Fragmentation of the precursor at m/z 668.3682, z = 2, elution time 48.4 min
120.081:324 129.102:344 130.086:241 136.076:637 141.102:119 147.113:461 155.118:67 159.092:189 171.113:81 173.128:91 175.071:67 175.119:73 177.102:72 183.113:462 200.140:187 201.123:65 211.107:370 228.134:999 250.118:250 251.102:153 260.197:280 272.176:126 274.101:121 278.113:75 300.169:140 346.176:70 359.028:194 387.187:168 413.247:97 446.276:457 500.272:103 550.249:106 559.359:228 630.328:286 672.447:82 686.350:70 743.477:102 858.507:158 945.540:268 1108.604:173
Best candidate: INYSDAIIWLK - 0.99
Theoretical neutral mass: 1334.7234 Da | Error: -1.2 ppm | Matched intensity: 73% | Bonds covered: 9 of 10 | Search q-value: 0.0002 | Organism: Salmo salar | Observed mass: 1334.722 Da
Ions assigned: 228.134: b2, 136.076: imm Y, 147.113: y1, 446.276: y3, 211.107: b2-NH3, 129.102: y1-H2O, 260.197: y2, 945.540: y8, 250.118: internal NY-CO, 130.086: y1-NH3, 559.359: y4, 159.092: imm W, 200.140: a2, 1108.604: y9, 387.187: internal SDAI, 858.507: y7, 251.102: internal YS, 300.169: internal IW, 272.176: internal IW-CO, 274.101: internal SDA, 743.477: y6, 672.447: y5, 278.113: internal NY

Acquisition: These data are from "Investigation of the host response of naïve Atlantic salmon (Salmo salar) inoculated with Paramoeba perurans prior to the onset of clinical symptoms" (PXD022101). The sample material stems from Salmo salar. Sample conditions: material: blood serum. Proteins were cut into peptides with trypsin. MS2 spectra: HCD, acquired on Q Exactive.